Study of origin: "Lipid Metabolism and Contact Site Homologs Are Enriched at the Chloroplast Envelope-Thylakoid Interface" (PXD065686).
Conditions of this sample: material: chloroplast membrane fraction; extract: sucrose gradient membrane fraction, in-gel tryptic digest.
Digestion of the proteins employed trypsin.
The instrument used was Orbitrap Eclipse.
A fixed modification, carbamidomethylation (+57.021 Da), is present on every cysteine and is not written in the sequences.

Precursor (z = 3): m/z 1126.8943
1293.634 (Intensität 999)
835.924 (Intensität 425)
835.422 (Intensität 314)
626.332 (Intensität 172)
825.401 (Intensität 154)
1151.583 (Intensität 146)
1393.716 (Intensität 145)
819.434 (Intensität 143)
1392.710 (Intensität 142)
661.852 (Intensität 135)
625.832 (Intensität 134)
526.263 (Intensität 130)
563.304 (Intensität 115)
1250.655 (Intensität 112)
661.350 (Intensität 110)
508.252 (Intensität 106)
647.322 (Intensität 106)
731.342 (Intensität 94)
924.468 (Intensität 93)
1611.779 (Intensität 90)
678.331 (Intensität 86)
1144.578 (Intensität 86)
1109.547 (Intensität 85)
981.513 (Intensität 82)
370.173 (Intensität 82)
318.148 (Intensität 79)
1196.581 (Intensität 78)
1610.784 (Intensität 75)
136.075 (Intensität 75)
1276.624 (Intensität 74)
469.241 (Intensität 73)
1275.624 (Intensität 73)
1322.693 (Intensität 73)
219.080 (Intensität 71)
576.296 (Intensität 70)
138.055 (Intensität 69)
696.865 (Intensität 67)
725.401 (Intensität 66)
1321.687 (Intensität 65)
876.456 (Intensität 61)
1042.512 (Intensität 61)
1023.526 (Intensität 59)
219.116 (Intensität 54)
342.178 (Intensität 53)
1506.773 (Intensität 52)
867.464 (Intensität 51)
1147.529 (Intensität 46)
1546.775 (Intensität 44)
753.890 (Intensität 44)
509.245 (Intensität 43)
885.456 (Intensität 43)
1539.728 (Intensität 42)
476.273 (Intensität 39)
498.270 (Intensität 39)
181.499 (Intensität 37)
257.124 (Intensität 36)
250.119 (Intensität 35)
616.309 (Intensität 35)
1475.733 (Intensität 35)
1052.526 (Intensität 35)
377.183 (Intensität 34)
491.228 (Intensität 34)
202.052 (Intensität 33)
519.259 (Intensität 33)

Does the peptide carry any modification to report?
Yes. Modification(s): oxidation on M20.

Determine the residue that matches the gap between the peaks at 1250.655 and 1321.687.
The gap equals 71.032 and corresponds to alanine (A), which has a residue mass of 71.037.

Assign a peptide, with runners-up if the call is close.
VGQGPSPPVGFQVAANYVAM[+15.9949]VPSGQVFDSSLEK
Confidence in the match: 0.99

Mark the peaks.
476.27 [y4] | 563.30 [y5] | 678.33 [y6] | 825.40 [y7] | 924.47 [y8] | 1052.53 [y9] | 1109.55 [y10] | 1196.58 [y11] | 1293.63 [y12] | 647.32 [y12^2+] | 1539.73 [y14] | 1610.78 [y15] | 342.18 [b4] | 526.26 [b6] | 819.43 [b9] | 876.46 [b10] | 1023.53 [b11] | 1151.58 [b12] | 1250.66 [b13] | 1321.69 [b14] | 1506.77 [b16] | 1275.62 [y12-18] | 1475.73 [y14-64] | 1546.78 [y15-64] | 508.25 [b6-18] | 498.27 [a6] | 219.08 [AM[+15.9949] internal] | 257.12 [AAN internal] | 318.15 [VAM[+15.9949] internal] | 370.17 [QGPS internal] | 377.18 [NYV internal] | 469.24 [PSGQV internal] | 616.31 [PSGQVF internal] | 626.33 [PPVGFQ internal] | 136.08 [immonium Y] | 1276.62 [y12-18 iso1] | 1322.69 [b14 iso1] | 1611.78 [y15 iso1]

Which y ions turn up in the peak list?
y4, y5, y6, y7, y8, y9, y10, y11, y12, y14 and y15.

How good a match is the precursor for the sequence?
The calculated m/z is 1126.8940, so the error is +0.3 ppm.

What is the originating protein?
peptidylprolyl isomerase (KIW84_075613, A0A9D4VVT5, Pisum sativum), residues 124 to 156.

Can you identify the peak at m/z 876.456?
Peak m/z 876.456 -> b10: the first 10 residues (VGQGPSPPVG), charge 1+.